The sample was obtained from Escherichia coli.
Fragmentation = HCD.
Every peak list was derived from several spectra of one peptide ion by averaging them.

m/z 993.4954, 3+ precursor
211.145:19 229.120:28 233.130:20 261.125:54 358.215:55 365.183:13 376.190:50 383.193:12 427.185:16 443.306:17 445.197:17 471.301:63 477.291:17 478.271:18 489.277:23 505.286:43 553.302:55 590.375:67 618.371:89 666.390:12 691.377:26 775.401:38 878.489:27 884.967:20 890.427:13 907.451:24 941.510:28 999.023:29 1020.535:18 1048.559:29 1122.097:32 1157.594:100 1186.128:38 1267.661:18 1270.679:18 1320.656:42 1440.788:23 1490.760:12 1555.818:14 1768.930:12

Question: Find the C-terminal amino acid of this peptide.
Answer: Arginine, i.e. R.

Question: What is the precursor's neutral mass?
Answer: Evaluating 3 × (m/z − 1.00728) gives 2977.464 Da.

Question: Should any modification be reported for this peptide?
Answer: Yes, as follows: deamidation on N1.

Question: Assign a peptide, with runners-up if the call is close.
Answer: N(deam)LTDYGAFVDLGGVDGLLHITDMAWKR
Estimated confidence: almost certain, 99%
Other possibilities: none

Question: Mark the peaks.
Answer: 691.377: y5; 907.451: y7; 1020.535: y8; 1157.594: y9; 1270.679: y10; 1440.788: y12; 1555.818: y13; 1768.930: y16; 884.967: y16++; 941.510: y17++; 999.023: y18++; 1048.559: y19++; 1122.097: y20++; 1186.128: y22++; 1267.661: y23++; 229.120: b2; 445.197: b4; 890.427: y7-NH3; 427.185: b4-H2O